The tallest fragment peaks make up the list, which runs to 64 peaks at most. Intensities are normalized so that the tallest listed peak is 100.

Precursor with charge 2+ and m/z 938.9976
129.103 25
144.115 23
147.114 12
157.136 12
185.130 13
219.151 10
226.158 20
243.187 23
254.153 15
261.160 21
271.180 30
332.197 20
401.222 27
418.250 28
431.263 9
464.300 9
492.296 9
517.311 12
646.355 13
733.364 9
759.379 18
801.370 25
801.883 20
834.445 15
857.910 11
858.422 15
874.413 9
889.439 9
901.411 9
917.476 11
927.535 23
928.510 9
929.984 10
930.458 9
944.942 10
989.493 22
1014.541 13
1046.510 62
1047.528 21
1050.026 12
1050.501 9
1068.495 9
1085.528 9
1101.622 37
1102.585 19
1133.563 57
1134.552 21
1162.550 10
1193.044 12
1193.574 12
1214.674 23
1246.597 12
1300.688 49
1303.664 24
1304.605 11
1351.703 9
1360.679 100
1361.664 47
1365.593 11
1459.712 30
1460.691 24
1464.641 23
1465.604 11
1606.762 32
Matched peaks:
ion	m/z
y1 +K	147.114
y6	733.364
y9 +PDT	1046.510
y11 +LS	1246.597
y14 +VGG	1459.712
b2 +K[+43.0058]V	271.180
b3 +F	418.250
b4 +V	517.311
b9	928.510
b13	1360.679
y1-H2O	129.103
b2-NH3	254.153
b3-NH3	401.222
a1	144.115
p-H2O++	929.984
p-NH3++	930.458
Candidate sequences:
- K[+43.0058]VFVGGLSPDTSEEQIK (prob. 0.90)
Precursor error: +12.2 ppm
Intensity explained: 32%
Cleavages seen: 9 of 16

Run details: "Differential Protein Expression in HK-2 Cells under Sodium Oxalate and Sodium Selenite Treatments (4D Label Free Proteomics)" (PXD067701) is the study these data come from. Biological source: Homo sapiens. Sample details: strain: HK-2; material: cells. Peptides were generated by digestion with trypsin. Fragmentation: HCD; instrument: Q Exactive.